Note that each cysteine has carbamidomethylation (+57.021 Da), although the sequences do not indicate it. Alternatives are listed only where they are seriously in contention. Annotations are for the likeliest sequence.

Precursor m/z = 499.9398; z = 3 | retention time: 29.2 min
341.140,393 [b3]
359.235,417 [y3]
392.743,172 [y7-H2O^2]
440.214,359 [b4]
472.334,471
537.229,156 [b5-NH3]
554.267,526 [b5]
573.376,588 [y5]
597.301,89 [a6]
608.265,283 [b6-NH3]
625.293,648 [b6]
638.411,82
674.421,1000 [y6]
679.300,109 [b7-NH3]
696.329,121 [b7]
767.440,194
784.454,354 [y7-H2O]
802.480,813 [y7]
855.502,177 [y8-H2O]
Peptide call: PENVNAAQTTLLAR
Confidence: near certain
Modified residues: none
Chemical formula: C63H108N20O22
Calculated monoisotopic mass: 1496.7947 Da
Precursor mass error: +1.9 ppm
Bonds covered: 8 of 13
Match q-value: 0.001
Measured neutral mass: 1496.798 Da
Order not shown by the fragments: P1-N3, T10-L11, L12-R14

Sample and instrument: Biological source: Arabidopsis thaliana. Sample conditions: strain: Col-0; time: 2.5 weeks growth; medium: soil, 16 hour photoperiod. Digestion of the proteins employed trypsin. The mass spectrometer used for acquisition was Q Exactive.